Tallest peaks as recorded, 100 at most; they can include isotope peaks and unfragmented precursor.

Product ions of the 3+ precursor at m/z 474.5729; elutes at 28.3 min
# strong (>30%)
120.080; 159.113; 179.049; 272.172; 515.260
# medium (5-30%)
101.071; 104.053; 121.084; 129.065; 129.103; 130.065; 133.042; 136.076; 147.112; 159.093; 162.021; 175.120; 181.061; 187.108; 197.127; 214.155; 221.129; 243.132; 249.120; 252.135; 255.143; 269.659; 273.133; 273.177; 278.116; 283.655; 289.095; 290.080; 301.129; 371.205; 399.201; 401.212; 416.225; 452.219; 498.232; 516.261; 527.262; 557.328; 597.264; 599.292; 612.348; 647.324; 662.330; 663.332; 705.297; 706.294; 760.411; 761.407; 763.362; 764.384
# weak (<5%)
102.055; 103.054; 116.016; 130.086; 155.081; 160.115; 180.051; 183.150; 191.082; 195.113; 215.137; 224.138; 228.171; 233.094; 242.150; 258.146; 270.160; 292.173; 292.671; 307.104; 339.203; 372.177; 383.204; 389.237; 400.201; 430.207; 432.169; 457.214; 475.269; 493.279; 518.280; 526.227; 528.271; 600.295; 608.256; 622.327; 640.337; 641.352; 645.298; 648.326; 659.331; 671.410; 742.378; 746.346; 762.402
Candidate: VKNWMTFNEPR
Posterior probability: 99%
Elemental formula: C64H96N18O17S
Error: +3.3 ppm
Bond coverage: 7 of 10
Observed mass: 1420.697 Da
Peak labels:
immonium E	102.055
immonium M	104.053
immonium F	120.080
immonium F iso1	121.084
immonium W	159.093
y1	175.120
b2	228.171
y2-17	255.143
y2	272.172
y2 iso1	273.177
b6-17^2	372.177
y3-18	383.204
y3	401.212
int NWM	432.169
y4-17	498.232
y4	515.260
y4 iso1	516.261
y5-17	645.298
b5	659.331
y5	662.330
y5 iso1	663.332
b6-18	742.378
y6-17	746.346
y6	763.362

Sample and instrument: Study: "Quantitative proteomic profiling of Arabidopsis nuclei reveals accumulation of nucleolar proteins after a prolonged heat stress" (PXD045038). Species sampled: Arabidopsis thaliana. Recorded for this sample: strain: Col-0; material: seedling nuclei; time: 15-day-old seedlings; medium: MS medium with 1% sucrose; extract: nuclear protein extract. The peptides result from digestion with trypsin. Instrument of acquisition: Q Exactive Plus.